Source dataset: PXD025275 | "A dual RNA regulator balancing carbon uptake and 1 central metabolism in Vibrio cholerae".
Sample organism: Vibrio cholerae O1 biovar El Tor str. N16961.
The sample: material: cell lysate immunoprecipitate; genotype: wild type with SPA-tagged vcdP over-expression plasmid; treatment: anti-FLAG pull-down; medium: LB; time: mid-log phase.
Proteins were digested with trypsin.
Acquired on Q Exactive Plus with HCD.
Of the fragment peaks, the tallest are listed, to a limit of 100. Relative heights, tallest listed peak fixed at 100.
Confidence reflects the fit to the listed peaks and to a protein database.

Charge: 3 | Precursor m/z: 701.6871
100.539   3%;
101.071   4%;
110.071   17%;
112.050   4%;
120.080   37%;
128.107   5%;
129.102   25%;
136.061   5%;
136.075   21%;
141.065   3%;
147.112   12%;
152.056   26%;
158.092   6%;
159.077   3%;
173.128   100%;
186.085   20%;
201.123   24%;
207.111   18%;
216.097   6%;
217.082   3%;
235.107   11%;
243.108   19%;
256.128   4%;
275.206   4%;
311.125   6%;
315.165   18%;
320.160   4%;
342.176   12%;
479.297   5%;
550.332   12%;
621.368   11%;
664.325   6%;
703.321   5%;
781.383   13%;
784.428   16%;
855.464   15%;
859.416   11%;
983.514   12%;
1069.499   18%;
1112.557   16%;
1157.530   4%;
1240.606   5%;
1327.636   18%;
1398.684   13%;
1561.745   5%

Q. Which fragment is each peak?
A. 147.112 [y(1)]; 275.206 [y(2)]; 479.297 [y(4)]; 550.332 [y(5)]; 621.368 [y(6)]; 784.428 [y(7)]; 855.464 [y(8)]; 983.514 [y(9)]; 1112.557 [y(10)]; 1240.606 [y(11)]; 1327.636 [y(12)]; 664.325 [y(12)²⁺]; 1398.684 [y(13)]; 1561.745 [y(14)]; 781.383 [y(14)²⁺]; 859.416 [y(16)²⁺]; 201.123 [b(2)]; 315.165 [b(3)]; 129.102 [y(1)-H2O]; 173.128 [a(2)]; 158.092 [internal NA-CO]; 186.085 [internal NA]; 207.111 [internal YA-CO]; 216.097 [internal SQ]; 235.107 [internal YA]; 243.108 [internal NAG]; 320.160 [internal GVY]; 342.176 [internal NAGV]; 101.071 [imm. Q]; 120.080 [imm. F]; 136.075 [imm. Y]

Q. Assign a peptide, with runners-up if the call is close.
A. SINAGVYASQEQAYAAGFKK
Estimated probability: 0.99
Also possible: nothing close

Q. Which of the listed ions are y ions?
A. y1, y2, y4, y5, y6, y7, y8, y9, y10, y11, y12, y13, y14 and y16.

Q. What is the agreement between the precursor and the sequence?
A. The calculated value is m/z 701.6884, and the resulting error is -1.8 ppm.

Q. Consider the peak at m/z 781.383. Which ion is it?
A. m/z 781.383 is labelled y(14)²⁺, which refers to the last 14 residues (YASQEQAYAAGFKK), charge 2+.

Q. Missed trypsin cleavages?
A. Yes, 1; the enzyme did not cut after K19.